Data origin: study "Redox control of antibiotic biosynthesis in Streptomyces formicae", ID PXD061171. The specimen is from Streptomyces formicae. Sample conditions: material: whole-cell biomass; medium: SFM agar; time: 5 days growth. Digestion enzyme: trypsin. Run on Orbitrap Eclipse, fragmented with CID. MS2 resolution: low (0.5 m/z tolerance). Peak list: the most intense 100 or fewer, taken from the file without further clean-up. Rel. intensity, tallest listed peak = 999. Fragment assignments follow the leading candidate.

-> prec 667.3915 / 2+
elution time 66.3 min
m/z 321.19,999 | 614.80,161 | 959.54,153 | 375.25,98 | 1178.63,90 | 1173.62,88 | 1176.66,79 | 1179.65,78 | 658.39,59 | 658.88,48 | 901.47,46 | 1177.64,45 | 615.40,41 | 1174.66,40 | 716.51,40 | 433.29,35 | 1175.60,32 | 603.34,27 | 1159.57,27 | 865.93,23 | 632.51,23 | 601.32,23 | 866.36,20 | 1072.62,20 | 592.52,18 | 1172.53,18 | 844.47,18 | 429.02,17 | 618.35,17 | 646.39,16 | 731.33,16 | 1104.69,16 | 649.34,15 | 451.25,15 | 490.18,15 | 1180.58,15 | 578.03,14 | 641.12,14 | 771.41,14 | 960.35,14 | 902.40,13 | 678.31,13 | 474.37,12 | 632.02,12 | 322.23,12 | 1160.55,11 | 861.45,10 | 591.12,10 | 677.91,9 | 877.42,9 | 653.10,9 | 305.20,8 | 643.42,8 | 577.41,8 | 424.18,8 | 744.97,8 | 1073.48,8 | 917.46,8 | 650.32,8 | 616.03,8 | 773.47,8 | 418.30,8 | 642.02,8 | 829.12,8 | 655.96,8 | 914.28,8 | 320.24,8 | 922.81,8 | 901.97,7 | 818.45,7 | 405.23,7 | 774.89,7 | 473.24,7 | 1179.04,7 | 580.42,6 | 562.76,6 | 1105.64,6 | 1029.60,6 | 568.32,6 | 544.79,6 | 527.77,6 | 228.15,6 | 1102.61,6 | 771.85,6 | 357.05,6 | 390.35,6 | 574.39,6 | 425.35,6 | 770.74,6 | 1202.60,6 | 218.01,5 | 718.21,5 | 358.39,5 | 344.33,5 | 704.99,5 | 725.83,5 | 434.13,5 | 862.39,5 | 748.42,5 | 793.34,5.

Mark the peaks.
m/z 375.25: y3 +LSR
m/z 901.47: y9
m/z 433.29: b1 +(tmtpro)-Q
m/z 603.34: b3 +GL
m/z 716.51: b4 +L
m/z 959.54: b7 +GAD
m/z 1072.62: b8 +L
m/z 1159.57: b9 +S
m/z 601.32: y6-NH3
m/z 658.39: precursor-H2O²⁺
m/z 434.13: b1 iso1
m/z 960.35: b7 iso1
m/z 1073.48: b8 iso1
m/z 1160.55: b9 iso1

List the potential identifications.
(tmtpro)-QGLLGADLSR (99%)